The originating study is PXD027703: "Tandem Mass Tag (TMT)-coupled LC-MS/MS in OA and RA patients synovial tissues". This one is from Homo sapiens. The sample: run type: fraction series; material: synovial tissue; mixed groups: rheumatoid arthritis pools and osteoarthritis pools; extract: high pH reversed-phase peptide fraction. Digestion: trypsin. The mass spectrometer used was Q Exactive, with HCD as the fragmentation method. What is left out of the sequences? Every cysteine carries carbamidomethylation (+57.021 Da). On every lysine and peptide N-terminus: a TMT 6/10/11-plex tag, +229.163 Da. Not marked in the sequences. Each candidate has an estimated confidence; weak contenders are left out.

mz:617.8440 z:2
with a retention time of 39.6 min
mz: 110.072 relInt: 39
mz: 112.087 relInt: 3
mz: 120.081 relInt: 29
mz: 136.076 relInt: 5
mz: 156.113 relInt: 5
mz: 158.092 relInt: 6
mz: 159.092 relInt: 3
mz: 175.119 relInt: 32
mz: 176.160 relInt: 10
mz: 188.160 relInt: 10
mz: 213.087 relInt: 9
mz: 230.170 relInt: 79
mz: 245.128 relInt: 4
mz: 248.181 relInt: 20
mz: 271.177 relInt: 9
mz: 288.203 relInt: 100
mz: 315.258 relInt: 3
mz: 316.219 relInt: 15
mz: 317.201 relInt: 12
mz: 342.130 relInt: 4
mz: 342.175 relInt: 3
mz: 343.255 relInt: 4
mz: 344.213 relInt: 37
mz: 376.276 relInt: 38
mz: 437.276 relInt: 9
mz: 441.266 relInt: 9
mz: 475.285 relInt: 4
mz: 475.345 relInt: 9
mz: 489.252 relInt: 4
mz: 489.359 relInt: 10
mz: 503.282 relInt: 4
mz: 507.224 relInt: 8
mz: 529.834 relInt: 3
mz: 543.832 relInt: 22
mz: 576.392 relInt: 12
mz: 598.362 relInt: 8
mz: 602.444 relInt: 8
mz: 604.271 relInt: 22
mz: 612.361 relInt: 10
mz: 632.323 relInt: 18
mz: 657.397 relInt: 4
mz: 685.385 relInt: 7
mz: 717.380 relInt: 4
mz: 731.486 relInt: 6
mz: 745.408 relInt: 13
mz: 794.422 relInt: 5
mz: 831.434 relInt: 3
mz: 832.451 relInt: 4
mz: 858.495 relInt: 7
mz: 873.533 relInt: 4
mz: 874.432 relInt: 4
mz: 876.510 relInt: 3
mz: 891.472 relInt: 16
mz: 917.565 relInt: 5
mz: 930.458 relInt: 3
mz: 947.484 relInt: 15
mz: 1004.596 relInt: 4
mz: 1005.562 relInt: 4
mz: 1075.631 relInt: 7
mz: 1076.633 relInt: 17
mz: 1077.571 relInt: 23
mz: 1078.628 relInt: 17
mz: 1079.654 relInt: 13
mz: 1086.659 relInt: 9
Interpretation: NPPFFDIR
Confidence: very strong, 99%
Modifications: only the fixed ones; Chemical formula: C56[13C]4H88N13[15N]O14; Calculated monoisotopic mass: 1233.6709 Da; Intensity explained: 46%; Backbone bonds with an ion: 6 of 7; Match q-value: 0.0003; Precursor neutral mass: 1233.673 Da; Stretches of unproven order: P3-F4
Ions assigned: 288.203 -> y2; 230.170 -> cleaved tag; 344.213 -> b1; 175.119 -> y1; 120.081 -> F immonium; 891.472 -> y7; 947.484 -> b6; 316.219 -> a1; 441.266 -> b2; 271.177 -> y2-17; 507.224 -> internal PFFD; 685.385 -> b4; 158.092 -> y1-17; 794.422 -> y6; 657.397 -> a4; 489.252 -> internal PPFF; 832.451 -> b5; 930.458 -> b6-17; 112.087 -> R-17 immonium